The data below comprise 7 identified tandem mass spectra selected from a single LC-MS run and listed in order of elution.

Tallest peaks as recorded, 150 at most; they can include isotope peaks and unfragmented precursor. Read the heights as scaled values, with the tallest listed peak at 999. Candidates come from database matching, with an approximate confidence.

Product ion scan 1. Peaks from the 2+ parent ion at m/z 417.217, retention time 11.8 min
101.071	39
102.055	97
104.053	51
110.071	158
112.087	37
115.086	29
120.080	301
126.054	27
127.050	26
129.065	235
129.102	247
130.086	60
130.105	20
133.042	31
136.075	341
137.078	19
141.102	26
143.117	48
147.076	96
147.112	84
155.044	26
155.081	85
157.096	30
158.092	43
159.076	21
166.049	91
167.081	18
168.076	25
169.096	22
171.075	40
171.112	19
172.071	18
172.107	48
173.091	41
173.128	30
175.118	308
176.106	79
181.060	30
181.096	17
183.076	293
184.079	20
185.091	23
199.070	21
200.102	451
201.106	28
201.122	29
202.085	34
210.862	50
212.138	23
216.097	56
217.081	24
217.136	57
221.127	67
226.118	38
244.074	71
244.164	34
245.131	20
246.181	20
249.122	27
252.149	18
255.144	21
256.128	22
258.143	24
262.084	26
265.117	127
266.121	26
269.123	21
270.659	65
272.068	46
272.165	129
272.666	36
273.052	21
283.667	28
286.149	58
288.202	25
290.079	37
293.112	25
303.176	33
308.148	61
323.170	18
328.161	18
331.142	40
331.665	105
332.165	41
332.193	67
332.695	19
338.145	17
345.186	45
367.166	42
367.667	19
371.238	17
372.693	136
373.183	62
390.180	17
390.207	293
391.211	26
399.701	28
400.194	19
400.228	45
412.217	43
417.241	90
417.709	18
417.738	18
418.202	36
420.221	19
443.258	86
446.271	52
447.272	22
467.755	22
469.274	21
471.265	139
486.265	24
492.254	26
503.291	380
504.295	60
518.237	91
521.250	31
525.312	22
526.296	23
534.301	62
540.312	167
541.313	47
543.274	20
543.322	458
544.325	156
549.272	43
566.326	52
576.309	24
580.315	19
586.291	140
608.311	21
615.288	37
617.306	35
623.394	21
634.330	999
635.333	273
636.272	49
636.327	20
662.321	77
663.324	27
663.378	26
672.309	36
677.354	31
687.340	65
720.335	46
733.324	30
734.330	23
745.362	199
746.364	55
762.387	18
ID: AQMLSQR (almost certain)
Intensity explained: 37% | Neutral mass: 832.419 Da
Fragment assignments: 101.071 imm(Q), 104.053 imm(M), 112.087 imm(R-NH3), 158.092 y1-NH3, 172.107 a2, 175.118 y1, 183.076 b2-NH3, 184.079 b2-NH3 M+1, 200.102 b2, 201.106 b2 M+1, 252.149 y4++, 286.149 y2-NH3, 303.176 y2, 331.142 b3, 372.693 y6-H2O++, 373.183 y3-NH3, 390.207 y3, 391.211 y3 M+1, 486.265 y4-NH3, 503.291 y4, 504.295 y4 M+1, 617.306 y5-NH3, 634.330 y5, 635.333 y5 M+1, 745.362 y6-NH3, 746.364 y6-NH3 M+1, 762.387 y6

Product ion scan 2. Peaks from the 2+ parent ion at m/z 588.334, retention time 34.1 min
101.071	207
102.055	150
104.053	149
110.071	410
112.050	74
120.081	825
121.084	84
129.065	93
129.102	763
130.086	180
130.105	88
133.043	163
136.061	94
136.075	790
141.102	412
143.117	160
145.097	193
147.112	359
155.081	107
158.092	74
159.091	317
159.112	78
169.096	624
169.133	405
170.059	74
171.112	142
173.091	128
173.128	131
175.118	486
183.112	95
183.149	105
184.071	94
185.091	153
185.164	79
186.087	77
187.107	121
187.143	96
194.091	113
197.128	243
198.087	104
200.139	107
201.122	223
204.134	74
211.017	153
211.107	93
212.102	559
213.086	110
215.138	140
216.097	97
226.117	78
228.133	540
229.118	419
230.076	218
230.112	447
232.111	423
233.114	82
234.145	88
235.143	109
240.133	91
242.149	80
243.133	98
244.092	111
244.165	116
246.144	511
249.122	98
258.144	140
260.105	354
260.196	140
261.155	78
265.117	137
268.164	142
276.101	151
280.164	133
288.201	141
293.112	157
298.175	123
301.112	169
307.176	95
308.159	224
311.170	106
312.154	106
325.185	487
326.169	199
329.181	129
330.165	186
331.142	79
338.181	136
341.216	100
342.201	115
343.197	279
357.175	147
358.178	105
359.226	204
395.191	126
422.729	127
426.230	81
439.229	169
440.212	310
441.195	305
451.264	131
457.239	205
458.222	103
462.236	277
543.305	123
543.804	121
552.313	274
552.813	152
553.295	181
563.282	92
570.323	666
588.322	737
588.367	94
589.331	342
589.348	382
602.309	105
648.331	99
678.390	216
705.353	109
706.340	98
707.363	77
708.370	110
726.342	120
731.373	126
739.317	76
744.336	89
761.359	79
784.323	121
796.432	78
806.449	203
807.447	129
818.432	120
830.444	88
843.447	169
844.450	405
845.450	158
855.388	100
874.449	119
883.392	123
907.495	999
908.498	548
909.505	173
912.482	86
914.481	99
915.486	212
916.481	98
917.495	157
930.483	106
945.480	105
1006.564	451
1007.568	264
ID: APVTQNLYIR picked at isotope +1 (almost certain)
Intensity explained: 25% | Protein match: 60S ribosomal protein L18-like (LOC116304908, A0A6P8IWZ8) | Neutral mass: 1174.653 Da (M+1 peak)
Fragment assignments: 101.071 imm(Q), 136.075 imm(Y), 141.102 a2, 158.092 y1-NH3, 169.096 b2, 175.118 y1, 268.164 b3, 280.164 internal-PVT-H2O, 288.201 y2, 298.175 internal-PVT, 311.170 internal-VTQ-H2O, 329.181 internal-VTQ, 426.230 internal-PVTQ, 451.264 y3, 457.239 internal-TQNL, 543.305 y9-H2O++, 543.804 y9-H2O++ M+1, 552.313 y9++, 552.813 y9++ M+1, 678.390 y5, 707.363 b7-NH3, 708.370 b7-NH3 M+1, 806.449 y6, 807.447 y6 M+1, 907.495 y7, 908.498 y7 M+1, 909.505 y7 M+2, 1006.564 y8, 1007.568 y8 M+1

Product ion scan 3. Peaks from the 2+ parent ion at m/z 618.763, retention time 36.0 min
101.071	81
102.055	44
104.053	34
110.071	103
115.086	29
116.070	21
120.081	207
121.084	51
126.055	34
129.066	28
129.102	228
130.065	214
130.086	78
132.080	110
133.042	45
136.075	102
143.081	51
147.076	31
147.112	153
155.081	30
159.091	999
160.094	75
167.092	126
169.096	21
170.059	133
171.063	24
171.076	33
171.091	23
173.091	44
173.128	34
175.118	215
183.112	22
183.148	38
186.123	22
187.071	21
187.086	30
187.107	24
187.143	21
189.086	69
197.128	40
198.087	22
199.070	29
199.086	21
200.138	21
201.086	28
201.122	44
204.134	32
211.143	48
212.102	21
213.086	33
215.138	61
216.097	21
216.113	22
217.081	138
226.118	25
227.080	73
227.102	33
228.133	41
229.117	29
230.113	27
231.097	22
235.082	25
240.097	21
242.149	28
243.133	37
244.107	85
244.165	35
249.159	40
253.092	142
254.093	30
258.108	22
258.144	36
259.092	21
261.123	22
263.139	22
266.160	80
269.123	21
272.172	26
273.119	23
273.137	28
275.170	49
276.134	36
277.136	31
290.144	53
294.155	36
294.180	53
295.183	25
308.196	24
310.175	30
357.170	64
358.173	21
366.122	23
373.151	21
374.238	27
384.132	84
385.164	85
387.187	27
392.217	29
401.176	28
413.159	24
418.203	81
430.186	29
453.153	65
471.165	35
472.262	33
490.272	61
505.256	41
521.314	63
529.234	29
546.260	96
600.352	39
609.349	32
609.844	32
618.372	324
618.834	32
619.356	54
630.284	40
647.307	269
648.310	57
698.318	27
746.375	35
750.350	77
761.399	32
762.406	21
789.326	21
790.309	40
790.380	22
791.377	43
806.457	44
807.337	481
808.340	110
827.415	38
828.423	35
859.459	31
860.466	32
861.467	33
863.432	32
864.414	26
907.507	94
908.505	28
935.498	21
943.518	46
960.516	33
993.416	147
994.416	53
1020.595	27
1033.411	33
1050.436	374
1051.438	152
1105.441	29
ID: WGWC(cam)TQQDR (almost certain)
Intensity explained: 38% | Protein match: Metalloendopeptidase (LOC116290089, A0A6P8HBG8) | Neutral mass: 1235.511 Da
Fragment assignments: 101.071 imm(Q), 133.042 imm(C(cam)), 159.091 imm(W), 160.094 imm(W) M+1, 175.118 y1, 216.113 a2, 244.107 b2, 273.119 y2-NH3, 290.144 y2, 358.173 internal-TQQ, 401.176 y3-NH3, 418.203 y3, 430.186 b3, 529.234 y4-NH3, 546.260 y4, 630.284 y5-NH3, 647.307 y5, 648.310 y5 M+1, 789.326 y6-H2O, 790.309 y6-NH3, 807.337 y6, 808.340 y6 M+1, 993.416 y7, 994.416 y7 M+1, 1033.411 y8-NH3, 1050.436 y8, 1051.438 y8 M+1

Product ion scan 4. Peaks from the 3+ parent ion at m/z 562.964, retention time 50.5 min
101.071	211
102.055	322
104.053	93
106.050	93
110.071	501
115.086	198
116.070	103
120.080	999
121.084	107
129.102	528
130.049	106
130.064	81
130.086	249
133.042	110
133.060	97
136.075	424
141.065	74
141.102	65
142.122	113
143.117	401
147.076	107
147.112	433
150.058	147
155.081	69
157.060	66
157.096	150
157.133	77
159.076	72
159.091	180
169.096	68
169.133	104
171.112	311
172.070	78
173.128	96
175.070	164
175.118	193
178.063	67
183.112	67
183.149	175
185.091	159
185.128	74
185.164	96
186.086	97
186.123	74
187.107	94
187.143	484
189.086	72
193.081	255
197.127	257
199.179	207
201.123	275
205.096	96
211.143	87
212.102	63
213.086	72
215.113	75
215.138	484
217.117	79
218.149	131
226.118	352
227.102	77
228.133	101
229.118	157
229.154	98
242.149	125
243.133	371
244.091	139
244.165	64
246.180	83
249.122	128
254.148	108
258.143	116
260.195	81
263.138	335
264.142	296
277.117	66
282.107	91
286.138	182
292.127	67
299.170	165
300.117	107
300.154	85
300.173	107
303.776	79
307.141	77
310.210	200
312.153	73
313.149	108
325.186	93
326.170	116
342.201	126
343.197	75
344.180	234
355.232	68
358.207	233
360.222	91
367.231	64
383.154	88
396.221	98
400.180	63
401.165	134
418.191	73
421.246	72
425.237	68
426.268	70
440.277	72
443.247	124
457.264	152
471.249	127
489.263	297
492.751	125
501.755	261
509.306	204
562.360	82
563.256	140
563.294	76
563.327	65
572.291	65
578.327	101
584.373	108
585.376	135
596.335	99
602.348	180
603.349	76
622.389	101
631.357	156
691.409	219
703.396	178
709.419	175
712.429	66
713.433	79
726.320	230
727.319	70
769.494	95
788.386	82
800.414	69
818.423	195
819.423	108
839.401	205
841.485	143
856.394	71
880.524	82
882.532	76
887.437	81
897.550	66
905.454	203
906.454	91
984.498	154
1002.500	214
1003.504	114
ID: ITLEVEPSDTIENVK (almost certain)
Intensity explained: 30% | Neutral mass: 1685.870 Da
Fragment assignments: 102.055 imm(E), 129.102 y1-H2O, 130.086 y1-NH3, 147.112 y1, 187.143 a2, 197.127 b2-H2O, 215.138 b2, 229.154 y2-NH3, 246.180 y2, 282.107 internal-PSD-H2O, 300.117 internal-PSD, 310.210 b3-H2O, 326.170 internal-VEP, 342.201 internal-LEV, 343.197 y3-NH3, 344.180 internal-TLE, 360.222 y3, 401.165 internal-PSDT, 443.247 internal-TLEV, 457.264 b4, 471.249 y4-H2O, 489.263 y4, 492.751 y9-H2O++, 501.755 y9++, 602.348 y5, 603.349 y5 M+1, 703.396 y6, 800.414 y7-H2O, 818.423 y7, 819.423 y7 M+1, 887.437 y8-H2O, 905.454 y8, 906.454 y8 M+1, 1002.500 y9, 1003.504 y9 M+1

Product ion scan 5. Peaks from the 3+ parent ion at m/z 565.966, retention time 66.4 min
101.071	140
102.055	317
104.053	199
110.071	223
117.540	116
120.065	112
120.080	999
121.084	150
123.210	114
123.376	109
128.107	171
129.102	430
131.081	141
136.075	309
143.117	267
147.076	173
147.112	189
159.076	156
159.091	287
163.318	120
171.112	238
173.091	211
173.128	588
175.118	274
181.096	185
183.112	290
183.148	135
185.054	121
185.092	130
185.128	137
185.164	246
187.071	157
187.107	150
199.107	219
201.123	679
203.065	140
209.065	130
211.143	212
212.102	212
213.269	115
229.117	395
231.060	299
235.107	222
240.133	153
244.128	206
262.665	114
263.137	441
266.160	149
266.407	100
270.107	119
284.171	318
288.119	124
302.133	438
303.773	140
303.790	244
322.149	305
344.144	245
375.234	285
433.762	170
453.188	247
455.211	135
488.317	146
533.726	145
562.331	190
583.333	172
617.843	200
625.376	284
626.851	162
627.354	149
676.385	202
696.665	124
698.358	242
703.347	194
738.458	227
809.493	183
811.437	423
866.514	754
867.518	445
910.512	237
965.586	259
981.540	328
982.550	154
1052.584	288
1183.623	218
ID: VTNPTMAAVLDLWHK (almost certain)
Intensity explained: 27% | Protein match: Dynein axonemal heavy chain 7 (LOC116288074, A0A6P8HD79) | Neutral mass: 1694.876 Da
Fragment assignments: 104.053 imm(M), 110.071 imm(H), 129.102 y1-H2O, 147.112 y1, 159.091 imm(W), 173.128 a2, 183.112 b2-H2O, 201.123 b2, 266.160 y2-H2O, 284.171 y2, 583.333 y4, 698.358 y5, 811.437 y6, 910.512 y7, 981.540 y8, 982.550 y8 M+1, 1052.584 y9, 1183.623 y10

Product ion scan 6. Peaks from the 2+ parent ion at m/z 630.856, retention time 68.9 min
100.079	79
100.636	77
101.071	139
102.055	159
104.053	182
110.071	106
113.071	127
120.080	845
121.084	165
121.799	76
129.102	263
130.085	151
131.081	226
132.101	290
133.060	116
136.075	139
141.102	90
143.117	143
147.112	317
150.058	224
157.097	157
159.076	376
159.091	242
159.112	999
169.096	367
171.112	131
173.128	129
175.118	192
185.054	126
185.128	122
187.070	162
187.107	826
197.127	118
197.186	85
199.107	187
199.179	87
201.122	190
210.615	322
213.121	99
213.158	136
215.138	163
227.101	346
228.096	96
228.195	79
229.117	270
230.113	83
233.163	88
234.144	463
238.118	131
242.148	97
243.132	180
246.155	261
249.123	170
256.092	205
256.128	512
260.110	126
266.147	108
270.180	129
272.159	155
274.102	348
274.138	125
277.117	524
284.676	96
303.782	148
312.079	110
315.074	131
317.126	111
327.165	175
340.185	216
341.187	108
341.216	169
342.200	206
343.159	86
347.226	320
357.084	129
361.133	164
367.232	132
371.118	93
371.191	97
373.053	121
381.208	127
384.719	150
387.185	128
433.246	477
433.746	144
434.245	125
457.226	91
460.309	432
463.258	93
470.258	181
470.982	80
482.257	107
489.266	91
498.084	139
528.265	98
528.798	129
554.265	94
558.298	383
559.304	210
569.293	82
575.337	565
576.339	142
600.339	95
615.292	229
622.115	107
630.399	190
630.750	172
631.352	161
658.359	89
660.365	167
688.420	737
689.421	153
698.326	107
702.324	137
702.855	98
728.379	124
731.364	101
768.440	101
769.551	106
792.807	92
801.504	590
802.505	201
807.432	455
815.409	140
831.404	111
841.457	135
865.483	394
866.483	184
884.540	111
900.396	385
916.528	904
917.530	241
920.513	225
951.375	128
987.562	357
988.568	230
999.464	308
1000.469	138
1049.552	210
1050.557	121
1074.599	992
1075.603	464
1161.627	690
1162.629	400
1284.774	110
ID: VSSADLLDILSK (almost certain)
Intensity explained: 41% | Protein match: LOW QUALITY PROTEIN: dynein beta chain, ciliary-like (LOC116291215, A0A6P8HER0) | Neutral mass: 1259.697 Da
Fragment assignments: 129.102 y1-H2O, 130.085 y1-NH3, 147.112 y1, 159.112 a2, 169.096 b2-H2O, 187.107 b2, 234.144 y2, 256.092 internal-SAD-H2O, 256.128 b3-H2O, 274.102 internal-SAD, 274.138 b3, 327.165 b4-H2O, 342.200 internal-DLL, 347.226 y3, 361.133 internal-SSAD, 387.185 internal-SADL, 457.226 internal-DLLD, 460.309 y4, 528.798 y10-H2O++, 575.337 y5, 576.339 y5 M+1, 688.420 y6, 689.421 y6 M+1, 801.504 y7, 802.505 y7 M+1, 916.528 y8, 917.530 y8 M+1, 987.562 y9, 988.568 y9 M+1, 1074.599 y10, 1075.603 y10 M+1, 1161.627 y11, 1162.629 y11 M+1

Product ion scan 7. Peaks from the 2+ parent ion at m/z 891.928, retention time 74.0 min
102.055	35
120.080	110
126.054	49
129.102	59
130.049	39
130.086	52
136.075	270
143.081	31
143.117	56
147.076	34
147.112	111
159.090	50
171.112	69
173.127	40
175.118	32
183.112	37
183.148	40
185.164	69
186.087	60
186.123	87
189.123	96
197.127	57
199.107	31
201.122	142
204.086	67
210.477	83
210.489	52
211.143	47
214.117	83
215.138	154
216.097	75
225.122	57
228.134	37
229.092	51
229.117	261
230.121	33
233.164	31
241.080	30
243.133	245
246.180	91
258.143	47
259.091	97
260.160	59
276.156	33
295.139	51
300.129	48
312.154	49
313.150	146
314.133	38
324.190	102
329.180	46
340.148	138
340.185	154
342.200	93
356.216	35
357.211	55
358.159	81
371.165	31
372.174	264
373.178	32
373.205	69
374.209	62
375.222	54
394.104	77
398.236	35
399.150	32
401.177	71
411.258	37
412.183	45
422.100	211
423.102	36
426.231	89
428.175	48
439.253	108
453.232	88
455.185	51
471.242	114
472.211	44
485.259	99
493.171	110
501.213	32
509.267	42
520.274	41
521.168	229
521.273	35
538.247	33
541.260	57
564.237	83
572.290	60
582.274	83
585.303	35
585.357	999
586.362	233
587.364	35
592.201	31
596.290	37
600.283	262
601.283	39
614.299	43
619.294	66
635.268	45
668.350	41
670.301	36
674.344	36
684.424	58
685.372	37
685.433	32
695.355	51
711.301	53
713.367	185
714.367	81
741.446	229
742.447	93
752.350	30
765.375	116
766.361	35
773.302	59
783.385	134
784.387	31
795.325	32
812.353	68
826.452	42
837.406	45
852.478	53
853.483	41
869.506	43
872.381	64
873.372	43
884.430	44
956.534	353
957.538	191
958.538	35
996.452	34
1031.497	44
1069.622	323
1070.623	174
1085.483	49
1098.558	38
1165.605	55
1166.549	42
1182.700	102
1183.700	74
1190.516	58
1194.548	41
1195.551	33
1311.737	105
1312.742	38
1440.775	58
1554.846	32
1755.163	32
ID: ELDPTNITFYTNNAAV (highly likely)
Intensity explained: 15% | Protein match: Stress-induced-phosphoprotein 1 (LOC116296946, A0A6P8I070) | Neutral mass: 1781.841 Da
Fragment assignments: 102.055 a1, 120.080 imm(F), 136.075 imm(Y), 171.112 y2-H2O, 189.123 y2, 215.138 a2, 225.122 b2-H2O, 243.133 b2, 260.160 y3, 340.148 b3-H2O, 358.159 b3, 538.247 b5-H2O, 670.301 b6, 752.350 y7, 765.375 b7-H2O, 766.361 b7-NH3, 783.385 b7, 784.387 b7 M+1, 884.430 b8, 1031.497 b9

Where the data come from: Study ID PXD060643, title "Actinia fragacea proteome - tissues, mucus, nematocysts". Sample origin: Actinia fragacea. The sample: extract: SDT buffer protein extract, trypsin digest. Digested with trypsin. Instrument: Q Exactive HF, HCD.